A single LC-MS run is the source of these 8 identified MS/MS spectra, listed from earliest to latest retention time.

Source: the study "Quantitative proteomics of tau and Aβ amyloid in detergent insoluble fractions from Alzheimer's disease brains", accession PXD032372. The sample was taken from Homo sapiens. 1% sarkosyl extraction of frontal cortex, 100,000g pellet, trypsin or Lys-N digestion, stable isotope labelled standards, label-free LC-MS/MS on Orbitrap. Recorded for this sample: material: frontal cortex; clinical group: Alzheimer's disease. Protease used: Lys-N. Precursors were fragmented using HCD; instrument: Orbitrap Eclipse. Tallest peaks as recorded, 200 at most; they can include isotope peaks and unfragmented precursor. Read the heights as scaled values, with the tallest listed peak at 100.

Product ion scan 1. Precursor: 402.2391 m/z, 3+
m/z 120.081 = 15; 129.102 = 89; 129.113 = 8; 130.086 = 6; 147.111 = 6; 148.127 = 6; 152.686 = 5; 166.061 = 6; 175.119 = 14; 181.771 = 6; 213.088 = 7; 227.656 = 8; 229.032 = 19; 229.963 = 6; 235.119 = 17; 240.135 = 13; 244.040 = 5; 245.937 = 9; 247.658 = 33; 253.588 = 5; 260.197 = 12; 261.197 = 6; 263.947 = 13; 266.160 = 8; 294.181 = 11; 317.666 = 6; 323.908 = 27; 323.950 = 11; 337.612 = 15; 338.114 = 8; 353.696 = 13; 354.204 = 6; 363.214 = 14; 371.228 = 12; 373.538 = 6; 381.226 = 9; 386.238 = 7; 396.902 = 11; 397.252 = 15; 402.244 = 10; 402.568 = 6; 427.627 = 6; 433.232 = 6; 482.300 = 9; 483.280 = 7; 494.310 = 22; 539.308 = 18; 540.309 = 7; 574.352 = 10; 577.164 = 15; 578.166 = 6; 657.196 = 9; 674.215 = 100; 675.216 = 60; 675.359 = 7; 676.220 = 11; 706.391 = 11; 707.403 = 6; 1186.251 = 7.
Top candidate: KEKIPDPHKL - high
Bonds covered: 5 of 9 | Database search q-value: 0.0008 | Measured neutral mass: 1203.695 Da
What each peak is: 260.197 [y2]; 397.252 [y3]; 494.310 [y4]; 247.658 [y4++]; 706.391 [y6]; 353.696 [y6++]; 386.238 [b3]; 240.135 [b2-H2O]; 482.300 [b4-NH3]

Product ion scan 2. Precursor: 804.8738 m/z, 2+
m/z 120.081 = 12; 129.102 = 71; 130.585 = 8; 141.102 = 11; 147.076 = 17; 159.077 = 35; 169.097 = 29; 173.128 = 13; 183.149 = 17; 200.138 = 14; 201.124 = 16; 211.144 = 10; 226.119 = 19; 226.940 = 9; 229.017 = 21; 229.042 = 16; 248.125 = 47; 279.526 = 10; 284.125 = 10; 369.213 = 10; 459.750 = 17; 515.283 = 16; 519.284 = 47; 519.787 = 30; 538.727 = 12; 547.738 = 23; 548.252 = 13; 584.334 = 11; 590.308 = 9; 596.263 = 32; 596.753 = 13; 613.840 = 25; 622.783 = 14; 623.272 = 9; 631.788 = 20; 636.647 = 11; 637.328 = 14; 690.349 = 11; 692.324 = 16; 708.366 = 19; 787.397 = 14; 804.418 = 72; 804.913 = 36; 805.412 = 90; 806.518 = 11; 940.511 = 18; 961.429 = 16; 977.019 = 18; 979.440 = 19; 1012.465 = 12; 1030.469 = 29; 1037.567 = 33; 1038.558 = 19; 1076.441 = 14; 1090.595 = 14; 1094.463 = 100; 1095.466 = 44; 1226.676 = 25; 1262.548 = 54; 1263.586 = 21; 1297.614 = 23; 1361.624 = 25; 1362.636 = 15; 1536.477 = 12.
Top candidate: KM(ox)SESLDTADPAVTGA - fairly high
Bonds covered: 7 of 15 | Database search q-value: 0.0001 | Measured neutral mass: 1607.733 Da
What each peak is: 147.076 [y2]; 248.125 [y3]; 515.283 [y6]; 692.324 [b6]; 979.440 [b9]; 1094.463 [b10]; 547.738 [b10++]; 596.263 [b11++]; 1262.548 [b12]; 631.788 [b12++]; 1361.624 [b13]; 961.429 [b9-H2O]; 1030.469 [b10-CH4SO]; 538.727 [b10-H2O++]; 622.783 [b12-H2O++]; 623.272 [b12-NH3++]; 284.125 [int ADP]; 369.213 [int PAVT]; 1095.466 [b10 13C]; 1362.636 [b13 13C]

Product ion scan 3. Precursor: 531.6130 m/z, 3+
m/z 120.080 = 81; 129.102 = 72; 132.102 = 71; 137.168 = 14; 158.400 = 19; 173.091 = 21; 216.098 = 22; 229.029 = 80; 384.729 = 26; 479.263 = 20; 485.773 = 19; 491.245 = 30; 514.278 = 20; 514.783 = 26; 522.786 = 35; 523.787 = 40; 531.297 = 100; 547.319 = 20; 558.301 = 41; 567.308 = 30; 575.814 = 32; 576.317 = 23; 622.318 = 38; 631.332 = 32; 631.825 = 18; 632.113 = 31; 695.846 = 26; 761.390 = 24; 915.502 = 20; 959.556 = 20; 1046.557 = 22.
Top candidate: KRAEEFLTASQEAL - fairly high
Bonds covered: 6 of 13 | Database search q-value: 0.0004 | Measured neutral mass: 1591.817 Da
What each peak is: 132.102 [y1]; 761.390 [b6]; 1046.557 [b9]; 523.787 [b9++]; 567.308 [b10++]; 631.332 [b11++]; 695.846 [b12++]; 479.263 [b8-H2O++]; 514.783 [b9-H2O++]; 558.301 [b10-H2O++]; 622.318 [b11-H2O++]; 173.091 [int TA]; 216.098 [int SQ]; 120.080 [imm. F]

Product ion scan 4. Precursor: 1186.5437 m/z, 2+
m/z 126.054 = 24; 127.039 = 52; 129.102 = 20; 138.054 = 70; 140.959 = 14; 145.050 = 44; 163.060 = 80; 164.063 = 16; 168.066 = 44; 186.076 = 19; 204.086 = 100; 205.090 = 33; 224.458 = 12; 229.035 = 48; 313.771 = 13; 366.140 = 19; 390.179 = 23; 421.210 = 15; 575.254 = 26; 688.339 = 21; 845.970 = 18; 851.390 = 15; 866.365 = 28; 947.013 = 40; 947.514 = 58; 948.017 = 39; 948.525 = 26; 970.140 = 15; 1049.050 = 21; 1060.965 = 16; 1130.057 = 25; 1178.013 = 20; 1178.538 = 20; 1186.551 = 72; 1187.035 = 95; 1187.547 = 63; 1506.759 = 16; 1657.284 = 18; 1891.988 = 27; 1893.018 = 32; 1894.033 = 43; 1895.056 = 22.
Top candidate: KYEGSGEDGGAAAQSLYIANHAY - fairly high
Bonds covered: 6 of 22 | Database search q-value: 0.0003 | Measured neutral mass: 2371.073 Da
What each peak is: 390.179 [y3]; 575.254 [y5]; 688.339 [y6]; 851.390 [y7]; 1506.759 [y15]; 421.210 [b3]; 866.365 [b8]; 1178.013 [prec-NH3++]; 1186.551 [prec++]

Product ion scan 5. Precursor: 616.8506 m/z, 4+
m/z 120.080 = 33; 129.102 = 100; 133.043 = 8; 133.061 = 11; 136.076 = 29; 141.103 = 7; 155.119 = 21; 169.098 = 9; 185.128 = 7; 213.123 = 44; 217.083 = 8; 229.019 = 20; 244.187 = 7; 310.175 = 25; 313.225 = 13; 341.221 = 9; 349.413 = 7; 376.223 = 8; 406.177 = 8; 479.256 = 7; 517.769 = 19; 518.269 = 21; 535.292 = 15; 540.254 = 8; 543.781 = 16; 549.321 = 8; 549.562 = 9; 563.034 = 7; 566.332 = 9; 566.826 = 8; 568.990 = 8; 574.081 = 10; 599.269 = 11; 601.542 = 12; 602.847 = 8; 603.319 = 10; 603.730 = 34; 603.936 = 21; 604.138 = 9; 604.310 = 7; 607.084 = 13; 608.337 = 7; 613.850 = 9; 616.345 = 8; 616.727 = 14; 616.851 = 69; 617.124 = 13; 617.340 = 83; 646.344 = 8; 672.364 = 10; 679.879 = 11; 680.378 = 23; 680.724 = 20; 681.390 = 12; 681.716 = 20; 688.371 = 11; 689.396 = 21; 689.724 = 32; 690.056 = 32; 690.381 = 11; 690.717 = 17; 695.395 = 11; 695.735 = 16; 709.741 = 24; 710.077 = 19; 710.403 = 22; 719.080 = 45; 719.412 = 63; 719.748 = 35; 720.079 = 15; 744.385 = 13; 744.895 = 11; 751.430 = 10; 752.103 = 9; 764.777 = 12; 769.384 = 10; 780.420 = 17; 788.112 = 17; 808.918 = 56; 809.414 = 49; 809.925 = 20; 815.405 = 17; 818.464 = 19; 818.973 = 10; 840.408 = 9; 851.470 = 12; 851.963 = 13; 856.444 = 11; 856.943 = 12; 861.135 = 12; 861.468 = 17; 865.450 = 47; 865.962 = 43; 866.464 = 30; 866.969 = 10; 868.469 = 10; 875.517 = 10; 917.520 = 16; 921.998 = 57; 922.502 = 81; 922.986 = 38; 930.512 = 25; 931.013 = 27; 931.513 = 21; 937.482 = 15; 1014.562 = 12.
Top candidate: KYKDIIRQPSEEEIIKLAPPP - fairly high
Bonds covered: 9 of 20 | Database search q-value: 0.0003 | Measured neutral mass: 2463.373 Da
What each peak is: 213.123 [y2]; 310.175 [y3]; 535.292 [b4]; 679.879 [b11++]; 744.385 [b12++]; 808.918 [b13++]; 865.450 [b14++]; 921.998 [b15++]; 695.395 [b17+++]; 719.080 [b18+++]; 751.430 [b19+++]; 1014.562 [y18-NH3++]; 518.269 [b4-NH3]; 856.444 [b14-H2O++]; 616.851 [prec++++]; 313.225 [int KLA]; 136.076 [imm. Y]; 695.735 [b17+++ 13C]; 719.412 [b18+++ 13C]; 719.748 [b18+++ 13C2]; 720.079 [b18+++ 13C3]; 809.414 [b13++ 13C]; 856.943 [b14-H2O++ 13C]; 922.502 [b15++ 13C]

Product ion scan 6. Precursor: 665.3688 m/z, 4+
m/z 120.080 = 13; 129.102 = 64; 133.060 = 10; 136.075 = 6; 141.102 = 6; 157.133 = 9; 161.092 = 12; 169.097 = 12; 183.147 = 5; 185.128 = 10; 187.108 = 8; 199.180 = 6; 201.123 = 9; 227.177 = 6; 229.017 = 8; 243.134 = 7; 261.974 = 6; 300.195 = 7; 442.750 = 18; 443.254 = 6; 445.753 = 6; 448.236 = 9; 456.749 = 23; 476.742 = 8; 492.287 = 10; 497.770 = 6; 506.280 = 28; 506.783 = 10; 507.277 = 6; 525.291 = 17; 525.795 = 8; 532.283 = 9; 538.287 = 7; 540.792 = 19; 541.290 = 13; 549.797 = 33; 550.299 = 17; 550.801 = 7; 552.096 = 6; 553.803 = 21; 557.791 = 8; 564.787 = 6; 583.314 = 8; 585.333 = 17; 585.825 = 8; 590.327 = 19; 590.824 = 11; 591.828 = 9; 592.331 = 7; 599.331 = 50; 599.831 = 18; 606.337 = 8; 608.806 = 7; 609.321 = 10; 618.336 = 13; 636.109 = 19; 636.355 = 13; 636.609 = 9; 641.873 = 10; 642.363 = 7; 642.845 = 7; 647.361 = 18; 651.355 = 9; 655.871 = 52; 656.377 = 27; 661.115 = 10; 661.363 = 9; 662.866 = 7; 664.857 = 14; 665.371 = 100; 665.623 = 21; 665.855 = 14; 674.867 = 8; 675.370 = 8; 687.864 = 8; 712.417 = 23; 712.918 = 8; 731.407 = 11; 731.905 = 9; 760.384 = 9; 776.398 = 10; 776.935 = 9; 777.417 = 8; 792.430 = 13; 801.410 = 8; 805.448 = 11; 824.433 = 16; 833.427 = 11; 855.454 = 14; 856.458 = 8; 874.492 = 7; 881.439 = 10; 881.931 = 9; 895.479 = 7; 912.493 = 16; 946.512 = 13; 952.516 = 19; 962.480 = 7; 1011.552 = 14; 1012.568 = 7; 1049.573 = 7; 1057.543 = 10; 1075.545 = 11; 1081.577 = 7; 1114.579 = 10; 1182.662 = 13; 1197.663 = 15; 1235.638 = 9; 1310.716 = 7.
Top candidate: KNSDRTPLVSVLLEGPPHSGKTALAA - fairly high
Bonds covered: 11 of 25 | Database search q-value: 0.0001 | Measured neutral mass: 2657.446 Da
What each peak is: 161.092 [y2]; 855.454 [y9]; 952.516 [y10]; 1049.573 [y11]; 525.291 [y11++]; 553.803 [y12++]; 1235.638 [y13]; 674.867 [y14++]; 731.407 [y15++]; 912.493 [b8]; 456.749 [b8++]; 1011.552 [b9]; 506.280 [b9++]; 549.797 [b10++]; 1197.663 [b11]; 599.331 [b11++]; 655.871 [b12++]; 712.417 [b13++]; 776.935 [b14++]; 805.448 [b15++]; 609.321 [y13-H2O++]; 895.479 [b8-NH3]; 448.236 [b8-NH3++]; 497.770 [b9-NH3++]; 1081.577 [b10-NH3]; 540.792 [b10-H2O++]; 590.327 [b11-H2O++]; 647.361 [b12-NH3++]; 661.115 [prec-NH3++++]; 665.371 [prec++++]; 157.133 [int AL-CO]; 169.097 [int VS-H2O]; 185.128 [int AL]; 187.108 [int VS]; 199.180 [int LL-CO]; 227.177 [int LL]; 243.134 [int LE]; 506.783 [b9++ 13C]; 525.795 [y11++ 13C]; 541.290 [b10-H2O++ 13C]; 550.299 [b10++ 13C]; 550.801 [b10++ 13C2]; 590.824 [b11-H2O++ 13C]; 599.831 [b11++ 13C]; 656.377 [b12++ 13C]; 661.363 [prec-NH3++++ 13C]; 665.623 [prec++++ 13C]; 675.370 [y14++ 13C]; 712.918 [b13++ 13C]; 731.905 [y15++ 13C]; 856.458 [y9 13C]

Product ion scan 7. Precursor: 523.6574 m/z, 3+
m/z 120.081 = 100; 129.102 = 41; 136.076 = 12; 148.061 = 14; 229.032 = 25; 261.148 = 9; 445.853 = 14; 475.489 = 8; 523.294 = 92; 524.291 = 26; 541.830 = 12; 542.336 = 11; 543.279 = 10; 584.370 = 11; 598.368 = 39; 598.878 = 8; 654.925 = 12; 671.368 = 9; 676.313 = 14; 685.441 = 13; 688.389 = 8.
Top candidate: KKADVEKVALLLLE - fairly high
Bonds covered: 6 of 13 | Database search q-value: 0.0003 | Measured neutral mass: 1567.950 Da
What each peak is: 148.061 [y1]; 261.148 [y2]; 129.102 [b2++]; 671.368 [b6]; 541.830 [b10++]; 598.368 [b11++]; 654.925 [b12++]; 542.336 [b10++ 13C]

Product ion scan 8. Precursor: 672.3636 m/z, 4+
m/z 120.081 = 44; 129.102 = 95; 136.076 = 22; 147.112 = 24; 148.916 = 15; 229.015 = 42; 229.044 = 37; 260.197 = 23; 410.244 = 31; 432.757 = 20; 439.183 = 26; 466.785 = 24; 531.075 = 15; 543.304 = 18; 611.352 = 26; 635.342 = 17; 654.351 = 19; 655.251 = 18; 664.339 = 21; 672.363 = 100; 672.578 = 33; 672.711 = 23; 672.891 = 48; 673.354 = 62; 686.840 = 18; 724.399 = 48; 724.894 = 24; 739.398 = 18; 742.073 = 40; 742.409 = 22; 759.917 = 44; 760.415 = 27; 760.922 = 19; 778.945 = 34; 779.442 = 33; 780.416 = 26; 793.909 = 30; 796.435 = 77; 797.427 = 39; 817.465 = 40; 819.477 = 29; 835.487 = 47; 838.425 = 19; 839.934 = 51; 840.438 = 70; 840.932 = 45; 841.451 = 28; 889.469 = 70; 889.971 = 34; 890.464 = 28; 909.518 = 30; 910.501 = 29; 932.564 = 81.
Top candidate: KPIGSGAQGIVC(cam)AAYDAVLDRNVAIK - fairly high
Bonds covered: 8 of 25 | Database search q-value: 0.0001 | Measured neutral mass: 2685.425 Da
What each peak is: 147.112 [y1]; 260.197 [y2]; 724.399 [y13++]; 759.917 [y14++]; 839.934 [y15++]; 889.469 [y16++]; 611.352 [b7]; 796.435 [b9]; 909.518 [b10]; 129.102 [y1-H2O]; 672.363 [prec++++]; 136.076 [imm. Y]; 724.894 [y13++ 13C]; 760.415 [y14++ 13C]; 760.922 [y14++ 13C2]; 840.438 [y15++ 13C]; 840.932 [y15++ 13C2]; 889.971 [y16++ 13C]